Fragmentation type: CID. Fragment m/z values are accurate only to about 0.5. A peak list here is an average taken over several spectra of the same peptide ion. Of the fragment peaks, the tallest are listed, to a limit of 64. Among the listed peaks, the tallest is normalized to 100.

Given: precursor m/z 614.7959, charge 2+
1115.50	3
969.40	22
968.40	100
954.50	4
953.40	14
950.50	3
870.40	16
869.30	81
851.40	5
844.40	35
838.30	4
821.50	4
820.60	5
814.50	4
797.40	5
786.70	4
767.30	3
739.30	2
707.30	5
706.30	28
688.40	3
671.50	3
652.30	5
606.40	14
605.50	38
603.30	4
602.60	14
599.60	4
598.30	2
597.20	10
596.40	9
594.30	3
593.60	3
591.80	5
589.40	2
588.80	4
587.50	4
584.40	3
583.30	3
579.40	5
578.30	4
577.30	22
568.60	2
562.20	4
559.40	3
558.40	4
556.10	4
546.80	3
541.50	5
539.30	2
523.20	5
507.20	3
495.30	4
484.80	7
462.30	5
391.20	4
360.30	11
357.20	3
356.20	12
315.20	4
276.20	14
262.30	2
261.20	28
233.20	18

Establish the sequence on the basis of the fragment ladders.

The uncharged mass of the precursor at m/z 614.7959 (2+) is 1227.577 Da.

y ladder (C-terminus first), start = water + proton (19.018):
y2 276.20: +257.18 = a gap, perhaps A + W, or E + K/Q, or R + T
y3 391.20: +115.00 = D
y4 462.30: +71.10 = A
y5 577.30: +115.00 = D
y6 706.30: +129.00 = E
y7 869.30: +163.00 = Y
y8 968.40: +99.10 = V
y9 1115.50: +147.10 = F
From: last y ion; to: whole peptide (MH+); difference: 113.08 = L/I

Here is the b series, read from the N-terminus and starting from a proton (1.007):
b2 261.20: +260.19 = a gap, perhaps E + M, or F + L/I, or L/I + M(+15.99), or P + Y
b3 360.30: +99.10 = V
b4 523.20: +162.90 = Y
b5 652.30: +129.10 = E
b6 767.30: +115.00 = D
b7 838.30: +71.00 = A
b8 953.40: +115.10 = D
Taking water and the last b ion from MH+ leaves 257.17 = a gap, perhaps A + W, or E + K/Q, or R + T

What the steps support is LFVYEDAD[257.18 Da]; they leave the rest open. I and L are not distinguished.

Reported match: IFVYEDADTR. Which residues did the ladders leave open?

TR accounts for the 257.18 gap (calc. 257.149).
Total: 1227.577 Da calculated, 1227.577 Da from the precursor.

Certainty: 0.99
Peak assignments:
m/z 233.20: a2
m/z 261.20: b2
m/z 276.20: y2
m/z 360.30: b3
m/z 391.20: y3
m/z 462.30: y4
m/z 484.80: y8++
m/z 495.30: a4
m/z 523.20: b4
m/z 558.40: y9++
m/z 577.30: y5
m/z 578.30: y5 iso1
m/z 605.50: p-H2O++
m/z 652.30: b5
m/z 706.30: y6
m/z 707.30: y6 iso1
m/z 767.30: b6
m/z 838.30: b7
m/z 851.40: y7-H2O
m/z 869.30: y7
m/z 870.40: y7 iso1
m/z 950.50: y8-H2O
m/z 953.40: b8
m/z 954.50: b8 iso1
m/z 968.40: y8
m/z 969.40: y8 iso1
m/z 1115.50: y9